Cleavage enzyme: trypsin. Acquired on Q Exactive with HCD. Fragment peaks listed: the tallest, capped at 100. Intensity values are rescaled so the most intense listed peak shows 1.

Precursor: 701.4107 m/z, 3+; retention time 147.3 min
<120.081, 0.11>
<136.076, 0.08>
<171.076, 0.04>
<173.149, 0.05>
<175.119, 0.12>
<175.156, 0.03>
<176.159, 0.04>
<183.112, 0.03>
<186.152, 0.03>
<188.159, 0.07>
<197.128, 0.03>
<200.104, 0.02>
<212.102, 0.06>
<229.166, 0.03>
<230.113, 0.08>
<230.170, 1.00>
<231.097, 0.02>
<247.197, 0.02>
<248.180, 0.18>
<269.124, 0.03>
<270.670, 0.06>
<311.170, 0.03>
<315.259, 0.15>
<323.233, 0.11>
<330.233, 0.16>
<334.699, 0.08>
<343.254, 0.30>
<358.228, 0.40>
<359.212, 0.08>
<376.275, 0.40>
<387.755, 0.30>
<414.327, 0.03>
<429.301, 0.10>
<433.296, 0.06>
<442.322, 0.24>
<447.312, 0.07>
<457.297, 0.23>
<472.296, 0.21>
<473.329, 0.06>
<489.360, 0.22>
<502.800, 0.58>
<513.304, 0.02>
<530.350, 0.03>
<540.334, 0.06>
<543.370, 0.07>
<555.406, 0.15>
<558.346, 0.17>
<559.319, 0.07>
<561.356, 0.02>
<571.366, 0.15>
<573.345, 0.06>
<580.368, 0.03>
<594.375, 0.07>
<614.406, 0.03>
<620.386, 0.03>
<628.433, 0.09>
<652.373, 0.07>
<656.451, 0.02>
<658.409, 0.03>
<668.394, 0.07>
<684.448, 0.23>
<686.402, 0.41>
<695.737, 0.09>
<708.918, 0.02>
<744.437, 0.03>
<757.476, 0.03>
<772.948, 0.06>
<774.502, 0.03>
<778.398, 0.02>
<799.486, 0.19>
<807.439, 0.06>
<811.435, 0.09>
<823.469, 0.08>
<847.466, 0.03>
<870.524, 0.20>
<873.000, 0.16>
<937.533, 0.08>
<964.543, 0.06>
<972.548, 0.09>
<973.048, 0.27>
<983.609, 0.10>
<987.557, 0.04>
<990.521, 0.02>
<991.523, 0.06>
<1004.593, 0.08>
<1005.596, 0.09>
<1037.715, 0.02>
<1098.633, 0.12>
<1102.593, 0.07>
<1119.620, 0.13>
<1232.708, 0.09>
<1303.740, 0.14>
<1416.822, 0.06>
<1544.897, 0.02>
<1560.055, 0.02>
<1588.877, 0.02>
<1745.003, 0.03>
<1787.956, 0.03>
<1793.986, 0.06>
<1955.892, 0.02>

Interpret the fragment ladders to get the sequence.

At charge 3+, a precursor m/z of 701.4107 gives a neutral mass of 2101.210 Da.

The y series is read from the C-terminus and starts from water plus a proton (19.018):
y1 376.275: +357.257 = K(+229.16)
y2 489.360: +113.085 = L/I
y4 774.502: +285.142 = possibly E + R, or V + W
y6 1004.593: +230.091 = possibly E + T, or M + V
y7 1119.620: +115.027 = D
y8 1232.708: +113.088 = L/I
y9 1303.740: +71.032 = A
y10 1416.822: +113.082 = L/I
y11 1544.897: +128.075 = Q
y13 1745.003: +200.106 = possibly L/I + S, or T + V
Between the last y ion and the whole peptide (MH+): 357.21 = Q with the terminal +229.16

Stepping through the b ions from the N-terminus, beginning from a proton (1.007):
b1 358.228: +357.221 = Q with the terminal +229.16
b2 457.297: +99.069 = V
b3 558.346: +101.049 = T
b4 686.402: +128.056 = Q
b5 799.486: +113.084 = L/I
b6 870.524: +71.038 = A
b7 983.609: +113.085 = L/I
b8 1098.633: +115.024 = D

That gives [TMT6plex]-QVTQLALD[gap 230.091][gap 285.142]LK[TMT6plex]; these steps do not settle the rest. Any L could be I.

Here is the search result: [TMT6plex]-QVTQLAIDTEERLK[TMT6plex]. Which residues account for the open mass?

230.091: TE, 230.090 by calculation
285.142: ER, 285.144 by calculation
Peptide mass: 2101.215 Da (calculated).

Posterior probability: 99%
Identified fragments:
ion	m/z
y1+	376.275
y2+	489.360
y3++	323.233
y4+	774.502
y4++	387.755
y6+	1004.593
y6++	502.800
y7+	1119.620
y8+	1232.708
y9+	1303.740
y9++	652.373
y10+	1416.822
y10++	708.918
y11+	1544.897
y11++	772.948
y12++	823.469
y13+	1745.003
y13++	873.000
b1+	358.228
b2+	457.297
b3+	558.346
b4+	686.402
b5+	799.486
b6+	870.524
b7+	983.609
b8+	1098.633
b12++	807.439
y3-NH3+	628.433
y4-NH3+	757.476
y7-NH3+	1102.593
b3-H2O+	540.334
b4-H2O+	668.394
a1+	330.233
a2+	429.301
a3+	530.350
a4+	658.409
precursor-NH3+++	695.737
int(TQ-H2O)	212.102
int(TQ)	230.113
int(TE)	231.097
whole tag	230.170
y6+ iso1	1005.596